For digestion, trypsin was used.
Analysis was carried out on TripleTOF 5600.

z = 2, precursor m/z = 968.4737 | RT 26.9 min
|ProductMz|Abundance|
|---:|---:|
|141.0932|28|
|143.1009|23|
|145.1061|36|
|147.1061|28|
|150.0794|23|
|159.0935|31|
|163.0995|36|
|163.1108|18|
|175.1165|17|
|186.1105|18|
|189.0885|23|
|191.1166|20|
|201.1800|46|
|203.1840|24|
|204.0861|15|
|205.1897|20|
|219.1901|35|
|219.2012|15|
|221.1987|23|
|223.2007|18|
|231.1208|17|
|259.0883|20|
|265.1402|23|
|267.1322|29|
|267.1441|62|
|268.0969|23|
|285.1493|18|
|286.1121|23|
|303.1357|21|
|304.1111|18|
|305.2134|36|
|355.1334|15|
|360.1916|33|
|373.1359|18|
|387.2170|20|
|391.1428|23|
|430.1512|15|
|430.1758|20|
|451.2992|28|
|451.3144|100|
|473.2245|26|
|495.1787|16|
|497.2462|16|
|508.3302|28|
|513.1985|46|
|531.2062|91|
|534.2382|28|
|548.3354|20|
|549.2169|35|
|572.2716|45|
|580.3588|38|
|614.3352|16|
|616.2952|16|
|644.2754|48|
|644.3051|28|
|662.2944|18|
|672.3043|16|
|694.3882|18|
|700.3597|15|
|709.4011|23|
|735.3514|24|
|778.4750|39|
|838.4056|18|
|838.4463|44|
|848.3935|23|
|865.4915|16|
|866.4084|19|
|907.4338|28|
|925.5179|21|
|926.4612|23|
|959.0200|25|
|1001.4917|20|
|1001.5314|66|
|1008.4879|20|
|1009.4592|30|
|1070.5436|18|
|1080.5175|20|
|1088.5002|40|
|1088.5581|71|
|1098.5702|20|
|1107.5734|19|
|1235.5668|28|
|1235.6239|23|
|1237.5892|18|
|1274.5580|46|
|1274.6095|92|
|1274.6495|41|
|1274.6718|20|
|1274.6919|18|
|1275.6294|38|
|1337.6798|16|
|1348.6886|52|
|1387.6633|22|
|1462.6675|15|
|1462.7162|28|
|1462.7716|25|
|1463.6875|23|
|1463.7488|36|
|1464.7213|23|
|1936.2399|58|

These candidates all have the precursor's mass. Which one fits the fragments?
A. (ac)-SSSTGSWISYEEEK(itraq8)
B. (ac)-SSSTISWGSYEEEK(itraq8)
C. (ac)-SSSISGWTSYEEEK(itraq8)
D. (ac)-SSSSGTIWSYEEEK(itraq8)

Answer: D
Compare the matched b and y ions: 9 for A, 8 for B, 8 for C and 12 for D.

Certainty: firm, 99%
Fragment assignments: 159.0935 imm(W); 189.0885 a(2); 304.1111 b(3); 305.2134 cleaved tag; 373.1359 b(4)-H2O; 391.1428 b(4); 430.1512 b(5)-H2O; 451.3144 y(1); 531.2062 b(6)-H2O; 549.2169 b(6); 580.3588 y(2); 644.2754 b(7)-H2O; 662.2944 b(7); 709.4011 y(3); 838.4463 y(4); 848.3935 b(8); 1001.4917 y(5); 1070.5436 y(6)-H2O; 1088.5581 y(6); 1274.6095 y(7)